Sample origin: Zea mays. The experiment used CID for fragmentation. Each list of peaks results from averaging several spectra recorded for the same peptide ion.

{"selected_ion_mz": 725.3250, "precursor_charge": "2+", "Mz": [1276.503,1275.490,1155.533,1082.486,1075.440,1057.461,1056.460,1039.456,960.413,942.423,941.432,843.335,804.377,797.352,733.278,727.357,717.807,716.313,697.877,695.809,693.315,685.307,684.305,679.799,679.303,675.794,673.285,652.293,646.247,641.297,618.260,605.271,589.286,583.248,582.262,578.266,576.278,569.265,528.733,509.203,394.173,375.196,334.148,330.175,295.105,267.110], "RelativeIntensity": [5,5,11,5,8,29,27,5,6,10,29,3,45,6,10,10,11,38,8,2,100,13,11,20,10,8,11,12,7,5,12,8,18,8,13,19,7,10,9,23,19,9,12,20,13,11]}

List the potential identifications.
M[Oxidation]FVDHSQVDAER [near certain, 99%]

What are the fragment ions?
267.110: a2; 295.105: b2; 330.175: b3-CH4SO; 375.196: y3; 394.173: b3; 509.203: b4; 528.733: y9 2+; 569.265: y10-H2O 2+; 578.266: y10 2+; 582.262: b5-CH4SO; 589.286: y5; 618.260: a5; 646.247: b5; 693.315: prec-CH4SO 2+; 716.313: prec-H2O 2+; 733.278: b6; 797.352: b7-CH4SO; 804.377: y7; 843.335: b7-H2O; 941.432: y8; 942.423: y8 M+1; 960.413: b8; 1056.460: y9; 1057.461: y9 M+1; 1075.440: b9; 1082.486: b10-CH4SO; 1155.533: y10

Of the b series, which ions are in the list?
b2, b3, b4, b5, b6, b8 and b9.

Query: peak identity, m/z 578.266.
The peak at m/z 578.266 is the ion y10 2+, which here means the last 10 residues (VDHSQVDAER), charge 2+.

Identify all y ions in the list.
y3, y5, y7, y8, y9 and y10.